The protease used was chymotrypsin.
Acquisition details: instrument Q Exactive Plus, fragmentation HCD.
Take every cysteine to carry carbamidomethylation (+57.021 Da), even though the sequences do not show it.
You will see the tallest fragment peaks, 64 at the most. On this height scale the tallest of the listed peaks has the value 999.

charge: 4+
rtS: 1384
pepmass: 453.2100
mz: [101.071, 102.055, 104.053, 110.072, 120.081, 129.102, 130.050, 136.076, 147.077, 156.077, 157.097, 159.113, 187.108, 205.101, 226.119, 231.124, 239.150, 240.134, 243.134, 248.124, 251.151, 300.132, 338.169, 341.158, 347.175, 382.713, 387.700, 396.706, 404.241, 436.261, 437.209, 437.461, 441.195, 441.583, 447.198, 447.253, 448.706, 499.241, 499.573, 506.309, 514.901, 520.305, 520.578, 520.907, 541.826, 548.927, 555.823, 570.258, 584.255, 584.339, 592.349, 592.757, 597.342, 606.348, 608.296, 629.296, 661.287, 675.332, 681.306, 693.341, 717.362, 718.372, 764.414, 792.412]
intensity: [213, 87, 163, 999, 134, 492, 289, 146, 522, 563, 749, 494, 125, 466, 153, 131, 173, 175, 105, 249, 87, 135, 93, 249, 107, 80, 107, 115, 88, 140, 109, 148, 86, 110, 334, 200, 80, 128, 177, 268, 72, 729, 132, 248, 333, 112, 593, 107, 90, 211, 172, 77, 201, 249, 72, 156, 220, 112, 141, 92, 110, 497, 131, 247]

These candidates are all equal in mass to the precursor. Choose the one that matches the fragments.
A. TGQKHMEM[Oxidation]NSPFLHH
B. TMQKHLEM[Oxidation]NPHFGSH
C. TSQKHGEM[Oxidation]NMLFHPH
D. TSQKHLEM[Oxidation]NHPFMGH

Choice B, TMQKHLEM[Oxidation]NPHFGSH.

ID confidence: 98%
Ions assigned: imm(H) at 110.072 | y1 at 156.077 | a2 at 205.101 | y4 at 447.198 | y6^2 at 341.158 | y11^2 at 661.287 | imm(Q) at 101.071 | imm(M) at 104.053 | prec-CH4SO^4 iso1 at 437.461 | y6 at 681.306 | y3 at 300.132 | imm(F) at 120.081 | prec-CH4SO^4 at 437.209 | y14^3 at 570.258 | y5 at 584.255 | imm(E) at 102.055 | y11^3 at 441.195 | prec-H2O^4 at 448.706 | y10^2 at 592.757 | b5-H2O at 608.296